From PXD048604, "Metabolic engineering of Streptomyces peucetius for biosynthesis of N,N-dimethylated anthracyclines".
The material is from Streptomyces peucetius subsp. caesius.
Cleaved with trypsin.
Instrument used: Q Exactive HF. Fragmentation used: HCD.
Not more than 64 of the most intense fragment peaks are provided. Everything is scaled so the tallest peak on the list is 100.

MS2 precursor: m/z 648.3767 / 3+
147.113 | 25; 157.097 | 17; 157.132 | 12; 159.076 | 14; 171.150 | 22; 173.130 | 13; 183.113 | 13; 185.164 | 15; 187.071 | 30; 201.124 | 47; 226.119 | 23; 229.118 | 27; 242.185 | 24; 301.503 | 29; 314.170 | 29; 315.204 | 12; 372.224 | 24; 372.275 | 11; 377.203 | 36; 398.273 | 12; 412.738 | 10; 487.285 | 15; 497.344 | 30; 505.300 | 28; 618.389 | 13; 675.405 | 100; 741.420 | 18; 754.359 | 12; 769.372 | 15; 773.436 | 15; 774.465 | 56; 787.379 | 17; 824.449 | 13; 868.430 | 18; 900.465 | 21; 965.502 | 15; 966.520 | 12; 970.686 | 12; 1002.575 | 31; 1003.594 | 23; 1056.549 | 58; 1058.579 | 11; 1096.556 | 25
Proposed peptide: GVLKVN[Deamidated]ETVDIVGIKTEK (95%)
Elemental formula: C86H151N21O29 | Mass error: +4.9 ppm | Bonds covered: 12 of 17 | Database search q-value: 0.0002 | Source protein: Elongation factor Tu (tuf, A0ABY6ICY7) | Organism: Streptomyces peucetius
Ions assigned:
m/z 675.405: y6
m/z 1056.549: b10
m/z 774.465: y7
m/z 201.124: internal TV
m/z 377.203: y3
m/z 1002.575: y9
m/z 497.344: b5
m/z 505.300: y4
m/z 229.118: internal DI
m/z 147.113: y1
m/z 242.185: a3
m/z 741.420: b7
m/z 157.097: b2
m/z 773.436: y14++
m/z 487.285: y4-H2O
m/z 618.389: y5
m/z 183.113: internal TV-H2O
m/z 173.130: internal TV-CO
m/z 824.449: b8-H2O
m/z 398.273: b4